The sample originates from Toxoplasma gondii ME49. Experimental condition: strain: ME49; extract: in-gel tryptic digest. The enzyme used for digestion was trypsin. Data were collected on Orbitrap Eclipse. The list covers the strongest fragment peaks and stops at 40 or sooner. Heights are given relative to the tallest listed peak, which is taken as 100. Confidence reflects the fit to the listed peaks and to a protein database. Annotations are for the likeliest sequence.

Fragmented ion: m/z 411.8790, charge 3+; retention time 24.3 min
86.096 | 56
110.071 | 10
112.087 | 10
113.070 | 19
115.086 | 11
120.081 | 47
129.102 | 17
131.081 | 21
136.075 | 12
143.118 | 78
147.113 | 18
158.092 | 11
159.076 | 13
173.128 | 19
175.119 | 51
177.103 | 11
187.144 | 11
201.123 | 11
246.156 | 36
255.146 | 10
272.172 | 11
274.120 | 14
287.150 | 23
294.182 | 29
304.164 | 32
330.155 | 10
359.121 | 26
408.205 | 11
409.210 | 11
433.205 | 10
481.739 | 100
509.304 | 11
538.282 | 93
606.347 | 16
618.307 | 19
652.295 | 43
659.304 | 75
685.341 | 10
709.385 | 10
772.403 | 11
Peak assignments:
175.119 y1 +R
304.164 y2 +E
433.205 y3 +E
659.304 y5 +PE
330.155 y5^2+
408.205 y6^2+ +R
481.739 y7^2+ +F
538.282 y8^2+ +L
159.076 b2 +GT
158.092 y1-NH3
131.081 a2
86.096 Imm-L/I
112.087 Imm-R-NH3
120.081 Imm-F
Peptide call: GTLFRPEEER (secure)
Modifications: none
Elemental formula: C53H84N16O18
Theoretical neutral mass: 1232.6149 Da
Mass error: +0.2 ppm
Intensity explained: 52%
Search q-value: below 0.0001
Protein match: Uncharacterized protein (TGME49_269290, S8GIN8)
Location: 3828-3837
Taxon: Toxoplasma gondii
Observed mass: 1232.615 Da